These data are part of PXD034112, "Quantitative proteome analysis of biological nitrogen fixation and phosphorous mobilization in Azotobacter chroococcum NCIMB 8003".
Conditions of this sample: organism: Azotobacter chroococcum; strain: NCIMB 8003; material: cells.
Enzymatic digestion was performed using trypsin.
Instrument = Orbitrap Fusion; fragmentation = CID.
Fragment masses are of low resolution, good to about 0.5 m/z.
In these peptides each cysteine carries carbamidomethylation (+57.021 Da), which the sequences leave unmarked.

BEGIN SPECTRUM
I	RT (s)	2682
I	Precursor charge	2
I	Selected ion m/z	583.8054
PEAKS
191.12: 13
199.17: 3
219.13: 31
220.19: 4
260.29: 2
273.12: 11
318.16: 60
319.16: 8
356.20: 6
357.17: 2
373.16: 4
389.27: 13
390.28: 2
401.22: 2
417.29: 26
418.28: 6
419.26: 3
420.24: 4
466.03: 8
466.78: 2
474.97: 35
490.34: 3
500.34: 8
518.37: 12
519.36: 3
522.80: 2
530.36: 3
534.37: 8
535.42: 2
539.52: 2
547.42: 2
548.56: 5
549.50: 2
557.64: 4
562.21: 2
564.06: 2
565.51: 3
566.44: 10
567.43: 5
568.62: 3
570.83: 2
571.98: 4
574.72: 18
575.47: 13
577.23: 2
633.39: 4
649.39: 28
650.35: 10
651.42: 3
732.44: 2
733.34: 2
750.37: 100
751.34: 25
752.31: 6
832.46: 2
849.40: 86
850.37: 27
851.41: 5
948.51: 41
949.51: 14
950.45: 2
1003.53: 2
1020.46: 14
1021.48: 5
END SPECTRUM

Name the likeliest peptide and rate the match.
AFVVTDNCIK [99%]

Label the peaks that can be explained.
y6 = 750.37, y7 = 849.40, b3 = 318.16, y8 = 948.51, y8 2+ = 474.97, b2 = 219.13, y5 = 649.39, y7 13C = 850.37, b4 = 417.29, y6 13C = 751.34, precursor-H2O 2+ = 574.72, y8 13C = 949.51, b9 = 1020.46, a2 = 191.12, a4 = 389.27, b5 = 518.37, y5 13C = 650.35, y4 = 534.37, b5-H2O = 500.34, b4 13C = 418.28, b9 13C = 1021.48, b6 = 633.39, y3 = 420.24, a5 = 490.34, b5 13C = 519.36, y6-H2O = 732.44, y2 = 260.29, y4 13C = 535.42

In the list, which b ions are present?
b2, b3, b4, b5, b6 and b9.

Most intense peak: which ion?
Ion: y6. m/z: 750.37. Corresponds to the last 6 residues (TDNCIK), charge 1+.

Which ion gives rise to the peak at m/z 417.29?
The peak at m/z 417.29 comes from b4, that is, the first 4 residues (AFVV), charge 1+.

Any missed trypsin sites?
No missed cleavages.